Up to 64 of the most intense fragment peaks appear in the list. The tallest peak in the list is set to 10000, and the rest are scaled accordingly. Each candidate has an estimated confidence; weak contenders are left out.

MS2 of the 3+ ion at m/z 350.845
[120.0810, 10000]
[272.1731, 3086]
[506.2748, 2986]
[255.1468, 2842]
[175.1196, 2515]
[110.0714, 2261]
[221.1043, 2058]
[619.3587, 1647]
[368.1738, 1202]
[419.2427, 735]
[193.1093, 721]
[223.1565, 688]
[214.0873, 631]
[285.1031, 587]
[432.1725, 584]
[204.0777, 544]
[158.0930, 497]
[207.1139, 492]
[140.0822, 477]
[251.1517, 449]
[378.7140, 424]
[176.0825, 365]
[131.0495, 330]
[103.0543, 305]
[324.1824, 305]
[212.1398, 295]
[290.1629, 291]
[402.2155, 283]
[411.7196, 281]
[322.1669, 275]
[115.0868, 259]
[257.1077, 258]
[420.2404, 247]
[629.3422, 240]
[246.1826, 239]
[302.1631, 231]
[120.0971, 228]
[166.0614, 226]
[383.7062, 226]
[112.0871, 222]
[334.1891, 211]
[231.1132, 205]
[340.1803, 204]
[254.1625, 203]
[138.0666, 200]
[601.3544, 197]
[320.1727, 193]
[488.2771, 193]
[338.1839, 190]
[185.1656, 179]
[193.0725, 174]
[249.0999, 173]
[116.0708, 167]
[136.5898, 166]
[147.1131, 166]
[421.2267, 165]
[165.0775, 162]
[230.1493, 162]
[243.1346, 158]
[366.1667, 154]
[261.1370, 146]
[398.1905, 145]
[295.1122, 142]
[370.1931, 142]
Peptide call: FM[+15.9949]HISFPR - 99%
Explained intensity: 73%
Bond coverage: 6 of 7
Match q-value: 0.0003
Order taken from the database: F1-M2
Matched peaks: 120.0810 immonium F, 272.1731 y2, 506.2748 y4, 255.1468 y2-NH3, 175.1196 y1, 110.0714 immonium H, 619.3587 y5, 368.1738 b3-CH4SO, 419.2427 y3, 223.1565 HI-CO internal, 285.1031 M[+15.9949]H internal, 432.1725 b3, 158.0930 y1-NH3, 251.1517 HI internal, 378.7140 y6 2+, 402.2155 y3-NH3, 257.1077 M[+15.9949]H-CO internal, 112.0871 immonium R-NH3, 231.1132 b2-CH4SO, 254.1625 y2-H2O, 601.3544 y5-H2O, 320.1727 HIS-H2O internal, 338.1839 HIS internal, 136.5898 y2 2+, 398.1905 M[+15.9949]HI internal, 295.1122 b2

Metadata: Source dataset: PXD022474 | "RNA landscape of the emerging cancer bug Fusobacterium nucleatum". Species of origin: Fusobacterium nucleatum subsp. nucleatum ATCC 23726. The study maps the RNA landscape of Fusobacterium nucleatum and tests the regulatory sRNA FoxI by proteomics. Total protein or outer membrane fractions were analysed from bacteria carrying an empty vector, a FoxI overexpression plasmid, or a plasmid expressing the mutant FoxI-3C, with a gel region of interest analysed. Experimental condition: strain: ATCC 23726. Proteolytic enzyme: trypsin. The instrument was Orbitrap Fusion, and the fragmentation method was HCD.